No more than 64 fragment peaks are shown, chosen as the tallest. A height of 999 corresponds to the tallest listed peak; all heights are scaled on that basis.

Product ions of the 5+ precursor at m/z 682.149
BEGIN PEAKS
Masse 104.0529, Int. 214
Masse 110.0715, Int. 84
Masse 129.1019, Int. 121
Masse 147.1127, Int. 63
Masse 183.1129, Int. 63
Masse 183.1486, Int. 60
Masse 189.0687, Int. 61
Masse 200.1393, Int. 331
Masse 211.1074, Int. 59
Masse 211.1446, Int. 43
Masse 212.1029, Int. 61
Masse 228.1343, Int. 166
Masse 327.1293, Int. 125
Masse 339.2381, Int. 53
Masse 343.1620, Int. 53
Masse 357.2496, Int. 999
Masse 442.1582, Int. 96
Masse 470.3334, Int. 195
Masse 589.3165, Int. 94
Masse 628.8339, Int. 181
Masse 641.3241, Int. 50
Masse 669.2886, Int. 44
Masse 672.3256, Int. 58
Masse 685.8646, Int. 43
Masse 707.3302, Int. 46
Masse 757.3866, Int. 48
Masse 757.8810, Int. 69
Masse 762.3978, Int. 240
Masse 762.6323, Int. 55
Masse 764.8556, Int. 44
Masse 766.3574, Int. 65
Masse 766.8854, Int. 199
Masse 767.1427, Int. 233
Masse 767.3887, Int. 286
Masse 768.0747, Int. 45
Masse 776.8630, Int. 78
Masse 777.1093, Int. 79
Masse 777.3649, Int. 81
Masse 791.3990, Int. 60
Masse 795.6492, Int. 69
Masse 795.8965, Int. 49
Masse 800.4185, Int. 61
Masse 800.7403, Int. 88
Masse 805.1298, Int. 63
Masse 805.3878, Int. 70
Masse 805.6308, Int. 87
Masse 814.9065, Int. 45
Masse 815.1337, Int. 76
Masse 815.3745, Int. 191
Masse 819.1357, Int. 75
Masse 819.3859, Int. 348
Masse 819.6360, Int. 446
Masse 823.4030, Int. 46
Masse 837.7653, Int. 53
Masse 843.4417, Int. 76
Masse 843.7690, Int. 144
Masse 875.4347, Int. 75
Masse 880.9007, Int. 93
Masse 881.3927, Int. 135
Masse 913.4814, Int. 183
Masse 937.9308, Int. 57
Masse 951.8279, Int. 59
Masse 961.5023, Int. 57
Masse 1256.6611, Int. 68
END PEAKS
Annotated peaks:
- a2, 200.1393
- y20³⁺, 767.3887
- y14²⁺, 762.3978
- y24³⁺, 913.4814
- y11²⁺, 628.8339
- b2, 228.1343
- y22³⁺+i, 843.7690
- internal DPN, 327.1293
- y1-H2O, 129.1019
- internal DPND, 442.1582
- immonium H, 110.0715
- y22³⁺, 843.4417
- y11, 1256.6611
- y1, 147.1127
- y21³⁺, 800.4185
- b2-NH3, 211.1074
- y25³⁺, 951.8279
- y17²⁺, 961.5023
- b3, 343.1620
- y17³⁺, 641.3241
- b6, 669.2886
Interpretation: NLDPNDPIEVSYKHNFPGLPNGKDNKDQLK (90%)
Modified residues: none | Molecular formula: C150H232N42O49 | Share of listed intensity explained: 33% | Source protein: Sulfatase (Amuc_0121, B2ULS2) | Taxon: Akkermansia muciniphila | Observed mass: 3405.709 Da | Residues the ladder does not order: N1-L2, P4-N5, P7-I8, S11-K13, H14-F16, P17-L19, P20-L29

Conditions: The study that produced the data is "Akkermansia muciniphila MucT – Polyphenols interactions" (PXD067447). The sample was sourced from Akkermansia muciniphila ATCC BAA-835. Recorded for this sample: strain: MucT (ATCC BAA-835); material: cells; medium: basal medium; treatment: vehicle control; time: 12 h. Digestion enzyme: trypsin. Fragmentation: HCD; instrument: Orbitrap Exploris 480.